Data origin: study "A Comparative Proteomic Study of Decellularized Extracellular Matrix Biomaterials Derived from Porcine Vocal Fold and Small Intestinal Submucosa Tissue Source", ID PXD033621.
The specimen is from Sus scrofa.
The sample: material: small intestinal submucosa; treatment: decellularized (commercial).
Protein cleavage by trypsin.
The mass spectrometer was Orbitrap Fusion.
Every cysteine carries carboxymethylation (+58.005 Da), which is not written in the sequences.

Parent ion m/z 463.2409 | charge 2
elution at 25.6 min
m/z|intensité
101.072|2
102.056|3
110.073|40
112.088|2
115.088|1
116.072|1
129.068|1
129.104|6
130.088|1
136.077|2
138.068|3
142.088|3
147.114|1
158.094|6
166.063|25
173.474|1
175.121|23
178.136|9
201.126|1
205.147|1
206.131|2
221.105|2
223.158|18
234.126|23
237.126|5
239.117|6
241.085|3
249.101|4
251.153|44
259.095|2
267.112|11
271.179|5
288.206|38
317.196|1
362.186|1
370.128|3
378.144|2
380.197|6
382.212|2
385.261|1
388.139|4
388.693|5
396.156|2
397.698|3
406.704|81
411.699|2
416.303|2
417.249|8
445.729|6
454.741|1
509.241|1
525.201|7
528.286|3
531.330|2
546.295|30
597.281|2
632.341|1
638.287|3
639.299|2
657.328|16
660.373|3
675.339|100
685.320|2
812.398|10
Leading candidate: LHEEELR
Estimated confidence: 0.99
PTMs: none
Molecular formula: C39H64N12O14
Precursor mass error: +0.8 ppm
Explained intensity: 80%
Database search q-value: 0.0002
Precursor neutral mass: 924.467 Da
Order not shown by the fragments: none
Matched peaks:
imm(E): 102.056
imm(H): 110.073
imm(R-NH3): 112.088
y1-NH3: 158.094
y1: 175.121
a2: 223.158
int. HE-CO: 239.117
int. EE-H2O: 241.085
int. HE-H2O: 249.101
b2: 251.153
int. EE: 259.095
int. HE: 267.112
y2-NH3: 271.179
y2: 288.206
b3-H2O: 362.186
int. EEE-H2O: 370.128
int. HEE-H2O: 378.144
b3: 380.197
int. EEE: 388.139
int. HEE: 396.156
y6-H2O²⁺: 397.698
y6²⁺: 406.704
y3: 417.249
b4: 509.241
int. HEEE: 525.201
y4-H2O: 528.286
y4: 546.295
b5: 638.287
y5-H2O: 657.328
y5: 675.339
y6: 812.398